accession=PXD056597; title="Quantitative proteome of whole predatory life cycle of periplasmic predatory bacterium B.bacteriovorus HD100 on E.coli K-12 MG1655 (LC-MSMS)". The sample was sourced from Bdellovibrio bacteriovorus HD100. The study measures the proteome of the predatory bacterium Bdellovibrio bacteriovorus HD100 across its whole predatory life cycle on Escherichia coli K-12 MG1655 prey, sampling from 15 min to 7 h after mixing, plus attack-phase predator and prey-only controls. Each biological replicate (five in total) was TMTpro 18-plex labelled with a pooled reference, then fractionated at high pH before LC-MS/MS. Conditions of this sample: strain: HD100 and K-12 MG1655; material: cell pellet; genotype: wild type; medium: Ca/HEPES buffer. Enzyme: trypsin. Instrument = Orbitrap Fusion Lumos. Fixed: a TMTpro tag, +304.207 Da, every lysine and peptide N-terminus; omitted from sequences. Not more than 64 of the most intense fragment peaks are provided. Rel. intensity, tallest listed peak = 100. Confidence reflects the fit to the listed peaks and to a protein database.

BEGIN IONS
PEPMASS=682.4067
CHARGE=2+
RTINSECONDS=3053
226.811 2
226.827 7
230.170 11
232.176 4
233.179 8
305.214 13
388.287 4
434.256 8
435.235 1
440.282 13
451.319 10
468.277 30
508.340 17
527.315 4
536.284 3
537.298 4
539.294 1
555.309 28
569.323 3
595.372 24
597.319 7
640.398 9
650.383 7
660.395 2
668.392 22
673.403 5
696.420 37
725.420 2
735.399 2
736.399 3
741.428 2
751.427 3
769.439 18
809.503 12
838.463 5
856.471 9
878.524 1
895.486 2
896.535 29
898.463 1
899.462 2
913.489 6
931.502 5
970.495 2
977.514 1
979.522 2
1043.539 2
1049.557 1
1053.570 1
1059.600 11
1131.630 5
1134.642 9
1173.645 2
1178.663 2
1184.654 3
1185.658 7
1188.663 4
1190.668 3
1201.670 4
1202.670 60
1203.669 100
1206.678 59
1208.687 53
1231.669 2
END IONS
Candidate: YSITSGK (0.99)
Precursor mass error: -1.1 ppm | Matched intensity: 43% | Bond coverage: 6 of 6 | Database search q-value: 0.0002 | Precursor neutral mass: 1362.799 Da
Explained peaks:
451.32	y1
508.34	y2
595.37	y3
696.42	y4
809.50	y5
896.54	y6
468.28	b1
555.31	b2
668.39	b3
769.44	b4
856.47	b5
913.49	b6
878.52	y6-H2O
537.30	b2-H2O
650.38	b3-H2O
751.43	b4-H2O
838.46	b5-H2O
895.49	b6-H2O
440.28	a1
527.32	a2
640.40	a3
673.40	parent-H2O++
305.21	whole tag